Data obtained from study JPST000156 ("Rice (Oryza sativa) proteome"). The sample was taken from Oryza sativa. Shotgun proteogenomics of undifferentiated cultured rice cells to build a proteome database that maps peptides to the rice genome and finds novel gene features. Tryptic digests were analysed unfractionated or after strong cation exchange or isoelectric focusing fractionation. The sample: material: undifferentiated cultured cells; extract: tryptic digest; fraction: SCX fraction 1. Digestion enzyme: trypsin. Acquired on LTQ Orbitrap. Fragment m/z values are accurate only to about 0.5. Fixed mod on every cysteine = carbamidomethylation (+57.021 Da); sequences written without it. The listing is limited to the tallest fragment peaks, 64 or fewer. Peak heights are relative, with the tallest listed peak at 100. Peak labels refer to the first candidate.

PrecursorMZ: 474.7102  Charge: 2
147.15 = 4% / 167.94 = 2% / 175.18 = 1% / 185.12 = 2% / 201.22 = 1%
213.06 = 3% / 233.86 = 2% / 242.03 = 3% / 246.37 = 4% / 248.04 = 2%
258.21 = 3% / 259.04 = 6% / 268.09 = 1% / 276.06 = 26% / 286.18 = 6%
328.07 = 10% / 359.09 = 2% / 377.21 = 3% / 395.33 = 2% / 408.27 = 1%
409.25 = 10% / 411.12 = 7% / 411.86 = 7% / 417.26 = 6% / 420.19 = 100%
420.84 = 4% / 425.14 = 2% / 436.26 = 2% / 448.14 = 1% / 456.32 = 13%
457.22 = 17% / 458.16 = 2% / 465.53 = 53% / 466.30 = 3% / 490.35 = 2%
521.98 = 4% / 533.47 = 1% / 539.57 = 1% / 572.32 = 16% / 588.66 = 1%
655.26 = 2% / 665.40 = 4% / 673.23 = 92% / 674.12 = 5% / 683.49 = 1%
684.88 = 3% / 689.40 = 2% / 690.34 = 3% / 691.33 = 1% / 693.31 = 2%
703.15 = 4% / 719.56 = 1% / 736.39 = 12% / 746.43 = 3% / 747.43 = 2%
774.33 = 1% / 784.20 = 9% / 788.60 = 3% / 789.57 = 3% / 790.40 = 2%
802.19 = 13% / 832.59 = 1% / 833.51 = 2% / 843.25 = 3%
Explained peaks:
mz,ion
147.15,y1
246.37,y2
258.21,b2-H2O
276.06,b2
359.09,b3-H2O
377.21,b3
409.25,y3
417.26,y6^2
465.53,p-H2O^2
572.32,y4
655.26,y5-H2O
673.23,y5
674.12,y5 M+1
703.15,b5
784.20,b6-H2O
802.19,b6
833.51,y6
Leading candidate: DCTYYVK
Match confidence: 0.99
Close rivals: none found
Modifications: only the fixed ones
Elemental formula: C42H61N9O14S
Theoretical neutral mass: 947.4059 Da
Error: -0.0 ppm
Cleavages seen: 6 of 6
Precursor neutral mass: 947.406 Da
Order taken from the database: none